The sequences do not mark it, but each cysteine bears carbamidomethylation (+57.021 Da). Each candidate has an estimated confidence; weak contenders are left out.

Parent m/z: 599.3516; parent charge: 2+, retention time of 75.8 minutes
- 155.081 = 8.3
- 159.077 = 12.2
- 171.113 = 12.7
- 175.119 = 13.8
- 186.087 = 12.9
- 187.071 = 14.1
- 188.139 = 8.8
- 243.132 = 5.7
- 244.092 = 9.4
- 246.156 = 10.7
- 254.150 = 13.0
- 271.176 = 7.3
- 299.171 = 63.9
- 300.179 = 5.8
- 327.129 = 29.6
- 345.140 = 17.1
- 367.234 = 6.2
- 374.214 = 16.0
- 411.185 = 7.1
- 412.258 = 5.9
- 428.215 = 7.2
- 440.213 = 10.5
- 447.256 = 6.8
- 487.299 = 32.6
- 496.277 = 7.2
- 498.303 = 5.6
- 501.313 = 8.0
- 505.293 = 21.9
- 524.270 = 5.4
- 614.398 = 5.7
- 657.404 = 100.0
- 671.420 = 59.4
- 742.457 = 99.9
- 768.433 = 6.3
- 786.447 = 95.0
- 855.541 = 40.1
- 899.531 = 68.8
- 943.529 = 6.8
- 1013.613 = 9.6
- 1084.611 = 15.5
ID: LGQLEGLLQAR
Match probability: 99%
Formula: C52H92N16O16
Bond coverage: 9 of 10
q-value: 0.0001
Organism: Bos taurus
Neutral mass: 1196.689 Da
Order taken from the database: G6-L7
Matched peaks: y1 = 175.119; y2 = 246.156; y3 = 374.214; y4 = 487.299; y6 = 657.404; y7 = 786.447; y8 = 899.531; y10 = 1084.611; b2 = 171.113; b3 = 299.171; b4 = 412.258; y7-H2O = 768.433; y9-H2O 2+ = 505.293; b5-NH3 = 524.270; a3 = 271.176; internal EG-CO = 159.077; internal GQ = 186.087; internal EG = 187.071; internal LE = 243.132; internal GQLE = 428.215

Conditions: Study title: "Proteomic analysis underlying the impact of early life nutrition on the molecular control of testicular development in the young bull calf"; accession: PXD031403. Derived from Bos taurus. enzyme=trypsin. Spectra from Q Exactive, fragmentation method HCD.